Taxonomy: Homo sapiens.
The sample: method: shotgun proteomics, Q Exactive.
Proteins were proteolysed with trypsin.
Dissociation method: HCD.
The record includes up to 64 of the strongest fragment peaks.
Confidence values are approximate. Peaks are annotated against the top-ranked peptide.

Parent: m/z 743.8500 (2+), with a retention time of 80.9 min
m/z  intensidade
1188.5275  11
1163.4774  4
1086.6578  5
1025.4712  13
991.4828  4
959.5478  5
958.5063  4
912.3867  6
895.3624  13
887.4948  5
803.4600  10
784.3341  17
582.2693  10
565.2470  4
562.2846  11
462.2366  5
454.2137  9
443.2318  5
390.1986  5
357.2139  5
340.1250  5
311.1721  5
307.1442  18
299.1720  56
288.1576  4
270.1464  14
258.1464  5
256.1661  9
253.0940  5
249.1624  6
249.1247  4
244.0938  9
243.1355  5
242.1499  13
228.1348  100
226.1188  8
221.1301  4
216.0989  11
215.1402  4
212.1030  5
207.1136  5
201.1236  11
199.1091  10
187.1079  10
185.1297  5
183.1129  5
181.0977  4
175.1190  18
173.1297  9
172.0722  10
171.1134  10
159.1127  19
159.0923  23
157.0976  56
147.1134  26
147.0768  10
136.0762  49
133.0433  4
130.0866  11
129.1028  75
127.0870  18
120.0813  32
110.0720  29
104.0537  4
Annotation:
* 120.0813 = Imm-F
* 129.1028 = a1
* 130.0866 = y1-NH3
* 133.0433 = Imm-C(cam)
* 136.0762 = Imm-Y
* 147.1134 = y1
* 157.0976 = b1
* 216.0989 = int. QS
* 228.1348 = b2
* 242.1499 = int. LQ
* 244.0938 = int. DQ
* 299.1720 = b3
* 307.1442 = y2
* 454.2137 = y3
* 462.2366 = b4
* 565.2470 = y4-NH3
* 582.2693 = y4
* 784.3341 = y6
* 895.3624 = y7-NH3
* 912.3867 = y7
* 1025.4712 = y8
* 1188.5275 = y9
Putative IDs: {"[+43.0058]-IAAYLQSDQFC[+57.0215]K": "90%"}
PTMs: carbamylation on the N-terminus and carbamidomethylation on C11 | Mass error: -4.5 ppm | Bond coverage: 10 of 11 | Source protein: Glutathione S-transferase Mu 3 (GSTM3, P21266) | Position in protein: 198-209